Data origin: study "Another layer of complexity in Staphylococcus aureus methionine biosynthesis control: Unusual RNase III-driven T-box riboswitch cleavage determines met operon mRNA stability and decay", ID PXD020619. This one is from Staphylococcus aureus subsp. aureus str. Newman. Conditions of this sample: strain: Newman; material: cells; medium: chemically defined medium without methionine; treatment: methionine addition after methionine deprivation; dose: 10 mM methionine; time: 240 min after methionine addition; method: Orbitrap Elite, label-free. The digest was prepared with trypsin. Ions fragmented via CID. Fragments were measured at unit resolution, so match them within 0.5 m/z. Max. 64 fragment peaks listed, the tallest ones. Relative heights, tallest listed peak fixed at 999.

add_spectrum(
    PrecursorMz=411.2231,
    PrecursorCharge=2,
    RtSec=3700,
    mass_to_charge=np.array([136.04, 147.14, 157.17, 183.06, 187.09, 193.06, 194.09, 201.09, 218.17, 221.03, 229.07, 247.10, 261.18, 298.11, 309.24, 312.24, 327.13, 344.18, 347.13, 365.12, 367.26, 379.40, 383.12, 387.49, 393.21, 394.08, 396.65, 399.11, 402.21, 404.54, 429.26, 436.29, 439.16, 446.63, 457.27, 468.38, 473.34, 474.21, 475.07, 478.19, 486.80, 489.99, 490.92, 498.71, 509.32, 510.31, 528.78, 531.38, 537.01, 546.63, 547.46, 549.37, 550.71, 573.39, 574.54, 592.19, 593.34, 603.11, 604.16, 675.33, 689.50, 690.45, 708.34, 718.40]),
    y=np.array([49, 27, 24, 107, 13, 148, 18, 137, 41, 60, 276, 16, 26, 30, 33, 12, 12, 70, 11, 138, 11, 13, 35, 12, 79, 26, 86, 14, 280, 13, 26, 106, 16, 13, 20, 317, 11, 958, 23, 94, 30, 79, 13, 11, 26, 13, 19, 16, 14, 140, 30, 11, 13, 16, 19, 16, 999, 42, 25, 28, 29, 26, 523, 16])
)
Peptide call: LDDLFAK
Certainty: 0.99
Modified residues: none
Molecular formula: C38H60N8O12
Calculated mass: 820.4331 Da
Precursor error: -1.7 ppm
Explained intensity: 48%
Protein match: Peptidase M20 domain-containing protein 2 (NWMN_2037, A0A0H3KI11)
Protein positions: 290-296
Observed mass: 820.432 Da
Ions assigned: 147.14 is y_1, 201.09 is a_2 or y_2-17, 218.17 is y_2, 229.07 is b_2, 344.18 is b_3, 365.12 is y_3, 402.21 is prec-18^2, 429.26 is a_4, 478.19 is y_4, 593.34 is y_5, 675.33 is b_6, 708.34 is y_6